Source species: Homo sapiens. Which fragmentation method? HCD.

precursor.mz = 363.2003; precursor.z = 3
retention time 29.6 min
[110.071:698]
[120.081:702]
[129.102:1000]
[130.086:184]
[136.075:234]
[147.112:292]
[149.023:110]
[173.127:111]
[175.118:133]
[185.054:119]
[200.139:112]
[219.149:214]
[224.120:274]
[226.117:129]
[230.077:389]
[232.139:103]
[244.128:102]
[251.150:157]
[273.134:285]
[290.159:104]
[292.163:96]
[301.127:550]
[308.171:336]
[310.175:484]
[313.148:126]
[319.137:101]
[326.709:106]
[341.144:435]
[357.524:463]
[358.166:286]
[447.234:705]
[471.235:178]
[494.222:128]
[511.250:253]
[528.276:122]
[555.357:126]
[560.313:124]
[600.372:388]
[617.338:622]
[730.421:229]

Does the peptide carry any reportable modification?
No modifications to list.

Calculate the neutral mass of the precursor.
1086.579 Da, from (m/z − 1.00728) × 3.

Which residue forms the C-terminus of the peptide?
K = lysine.

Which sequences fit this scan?
KDNLGIHYK
Estimated confidence: 0.99

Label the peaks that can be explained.
y1: 147.11
y2: 310.18
y3: 447.23
y3^2: 224.12
y4: 560.31
y5: 617.34
y6: 730.42
b2: 244.13
b5: 528.28
y1-H2O: 129.10
y1-NH3: 130.09
y2-H2O: 292.16
b2-H2O: 226.12
b3-NH3: 341.14
b5-NH3: 511.25
p-NH3^3: 357.52
int DN: 230.08
int IH: 251.15
int HY-CO: 273.13
int HY: 301.13
int GIH: 308.17
int GIHY: 471.24
immonium H: 110.07
immonium Y: 136.08

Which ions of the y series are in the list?
y1, y2, y3, y4, y5 and y6.

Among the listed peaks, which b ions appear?
b2 and b5.

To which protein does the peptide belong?
A-kinase anchor protein 9 (AKAP9, Q99996), residues 656 to 664.

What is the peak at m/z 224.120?
The identity of the m/z 224.120 peak is y3^2: the last 3 residues (HYK), charge 2+.